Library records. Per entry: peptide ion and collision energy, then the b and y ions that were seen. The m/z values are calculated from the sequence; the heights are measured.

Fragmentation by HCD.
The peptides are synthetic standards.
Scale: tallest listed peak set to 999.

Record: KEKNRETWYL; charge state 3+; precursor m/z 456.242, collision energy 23
[132.10,281][y1] [258.14,5][b2]
[295.17,73][y2] [443.74,16][b7(2+)]
[536.78,360][b8(2+)] [618.31,999][b9(2+)]
[619.81,11][y9(2+)] [1072.55,5][b8]

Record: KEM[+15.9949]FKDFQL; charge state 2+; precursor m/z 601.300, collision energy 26
[132.10,139][y1] [258.14,107][b2]
[260.16,418][y2] [398.19,55][b6(2+)]
[405.18,356][b3] [407.23,160][y3]
[471.72,304][b7(2+)] [472.73,46][y7(2+)]
[522.26,170][y4] [535.75,999][b8(2+)]
[552.25,441][b4] [650.35,168][y5]
[680.34,329][b5] [795.37,357][b6]
[797.42,220][y6] [942.44,430][b7]
[944.45,361][y7] [1070.50,98][b8]
[1073.50,452][y8]

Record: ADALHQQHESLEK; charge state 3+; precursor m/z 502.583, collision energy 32
[147.11,375][y1] [187.07,462][b2]
[258.11,343][b3] [276.16,200][y2]
[371.19,49][b4] [371.69,47][y6(2+)]
[389.24,53][y3] [451.22,53][b8(2+)]
[476.27,171][y4] [508.25,54][b5]
[515.74,155][b9(2+)] [559.25,284][b10(2+)]
[568.28,999][y9(2+)] [605.31,163][y5]
[615.80,94][b11(2+)] [624.82,299][y10(2+)]
[636.31,43][b6] [660.34,413][y11(2+)]
[680.32,65][b12(2+)] [717.85,527][y12(2+)]
[742.37,156][y6] [764.37,73][b7]
[870.43,75][y7] [901.43,38][b8]
[998.49,145][y8] [1117.50,33][b10]
[1135.55,67][y9]

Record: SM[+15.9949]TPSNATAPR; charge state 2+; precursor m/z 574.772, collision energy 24
[235.07,535][b2] [272.17,130][y2]
[336.12,491][b3] [343.21,99][y3]
[407.21,97][y8(2+)] [444.26,60][y4]
[457.74,199][y9(2+)] [515.29,47][y5]
[531.26,21][y10(2+)] [629.34,27][y6]
[705.29,34][b7] [716.37,73][y7]
[813.42,999][y8] [914.47,484][y9]

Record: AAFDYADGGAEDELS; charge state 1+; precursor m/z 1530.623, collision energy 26
[143.08,32][b2] [290.15,30][b3]
[405.18,302][b4] [463.20,30][y4]
[568.24,476][b5] [592.25,69][y5]
[639.28,568][b6] [663.28,69][y6]
[720.30,80][y7] [754.30,632][b7]
[777.33,521][y8] [811.33,342][b8]
[868.35,860][b9] [892.35,587][y9]
[939.38,999][b10] [963.39,589][y10]
[1068.43,761][b11] [1126.45,281][y11]
[1183.45,612][b12] [1241.48,125][y12]
[1312.50,987][b13] [1388.55,120][y13]
[1425.58,577][b14]